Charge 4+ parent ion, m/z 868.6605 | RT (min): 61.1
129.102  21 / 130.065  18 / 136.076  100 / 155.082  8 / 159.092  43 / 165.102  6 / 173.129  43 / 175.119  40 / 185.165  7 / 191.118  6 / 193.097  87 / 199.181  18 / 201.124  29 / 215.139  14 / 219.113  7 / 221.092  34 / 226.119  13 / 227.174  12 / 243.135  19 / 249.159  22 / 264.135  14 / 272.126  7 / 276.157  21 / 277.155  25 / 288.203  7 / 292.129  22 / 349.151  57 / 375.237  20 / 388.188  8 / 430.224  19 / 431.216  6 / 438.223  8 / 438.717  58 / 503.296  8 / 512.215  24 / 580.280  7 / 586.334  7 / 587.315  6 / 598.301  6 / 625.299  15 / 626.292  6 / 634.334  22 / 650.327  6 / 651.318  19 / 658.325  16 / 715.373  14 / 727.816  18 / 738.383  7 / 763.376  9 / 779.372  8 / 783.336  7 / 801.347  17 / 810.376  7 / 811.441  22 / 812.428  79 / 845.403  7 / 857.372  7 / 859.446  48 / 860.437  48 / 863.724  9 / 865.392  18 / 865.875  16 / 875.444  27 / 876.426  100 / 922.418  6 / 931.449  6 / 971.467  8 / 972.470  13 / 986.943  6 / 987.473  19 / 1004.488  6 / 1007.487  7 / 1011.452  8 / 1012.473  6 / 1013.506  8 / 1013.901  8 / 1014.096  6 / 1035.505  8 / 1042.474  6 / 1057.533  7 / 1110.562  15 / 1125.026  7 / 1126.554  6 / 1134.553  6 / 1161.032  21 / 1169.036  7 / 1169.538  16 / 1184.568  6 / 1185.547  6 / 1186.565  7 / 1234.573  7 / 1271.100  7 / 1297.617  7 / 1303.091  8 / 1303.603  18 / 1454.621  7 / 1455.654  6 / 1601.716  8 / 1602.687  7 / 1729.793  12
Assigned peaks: {"136.076": "immonium Y", "159.092": "immonium W", "175.119": "y1", "193.097": "a2", "221.092": "b2", "288.203": "y2", "349.151": "b3", "375.237": "y3", "438.717": "y7(2+)", "503.296": "y4", "512.215": "b4", "586.334": "y5-64", "625.299": "b5", "650.327": "y5", "715.373": "y6-64", "738.383": "b6", "779.372": "y6", "812.428": "y7-64", "876.426": "y7", "987.473": "y24(3+)", "1004.488": "y8", "1161.032": "b19(2+)", "1234.573": "b20(2+)", "1303.091": "y21(2+)", "1303.603": "y21(2+) M+1"}
Top candidate: GYQYLLEPGDFRHWN[Deamidated]EWGAFQPQ[Deamidated]M[Oxidation]QSLR [0.80]; else GYQYLLEPGDFRHWN[Deamidated]EWGAFQPQM[Oxidation]Q[Deamidated]SLR [0.10]
Localization is not certain.
Source protein: Beta-crystallin B1 (CRYBB1, P53674)
Position in protein: 203-230
Observed mass: 3470.613 Da

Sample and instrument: In terms of species, the sample is from Homo sapiens. Conditions of this sample: material: lens fiber cells; extract: urea-insoluble fraction; lens region: inner nucleus. The protease here was trypsin. MS/MS on Q Exactive, fragmentation by HCD.